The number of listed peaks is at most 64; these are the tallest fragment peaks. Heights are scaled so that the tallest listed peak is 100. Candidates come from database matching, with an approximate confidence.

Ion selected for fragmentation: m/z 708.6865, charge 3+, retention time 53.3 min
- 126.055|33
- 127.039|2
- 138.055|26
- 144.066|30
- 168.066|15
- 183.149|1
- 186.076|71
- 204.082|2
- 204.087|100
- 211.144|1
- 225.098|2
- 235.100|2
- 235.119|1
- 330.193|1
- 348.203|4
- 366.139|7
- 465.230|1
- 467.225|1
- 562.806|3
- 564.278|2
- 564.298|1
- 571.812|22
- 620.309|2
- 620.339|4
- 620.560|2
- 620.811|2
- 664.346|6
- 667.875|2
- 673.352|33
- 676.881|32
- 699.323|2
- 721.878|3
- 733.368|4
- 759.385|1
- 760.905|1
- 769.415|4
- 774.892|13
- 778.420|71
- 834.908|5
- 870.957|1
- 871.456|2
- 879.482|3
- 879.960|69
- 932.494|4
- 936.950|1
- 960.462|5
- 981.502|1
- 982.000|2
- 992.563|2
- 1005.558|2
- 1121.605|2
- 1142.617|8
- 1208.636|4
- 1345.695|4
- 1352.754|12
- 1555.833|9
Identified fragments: 1005.558 y9, 1142.617 y10 +H, 571.812 y10 2+, 620.339 y11 2+ +P, 211.144 b2 +LP, 348.203 b3 +H, 564.278 b5 +SE, 562.806 y10-H2O 2+, 330.193 b3-H2O, 183.149 a2, 138.055 oxonium HexNAc fragment, 144.066 oxonium HexNAc fragment, 168.066 oxonium HexNAc-2H2O, 186.076 oxonium HexNAc-H2O, 204.087 oxonium HexNAc, 366.139 oxonium HexHexNAc, 676.881 Y0 2+, 1352.754 Y0, 1555.833 Y1, 225.098 internal HS, 235.119 internal PH, 467.225 internal HSEI
Best candidate: LPHSEITTLVSR with O-linked sugar of composition HexNAc3Hex1 (+771.291 Da); the site is not settled
Confidence: 90%

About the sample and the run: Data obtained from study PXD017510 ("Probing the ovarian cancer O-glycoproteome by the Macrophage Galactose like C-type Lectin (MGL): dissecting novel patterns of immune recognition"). Source species: Homo sapiens. Sample details: strain: OVCAR-3; material: total cell lysate; genotype: COSMC knockout (SimpleCell); medium: RPMI 1640 with 10% fetal calf serum; health: ovarian cancer; extract: VVA lectin weak affinity chromatography Tn-glycopeptide enrichment. Digestion was done with trypsin. Instrument: Orbitrap Fusion (fragmentation by HCD).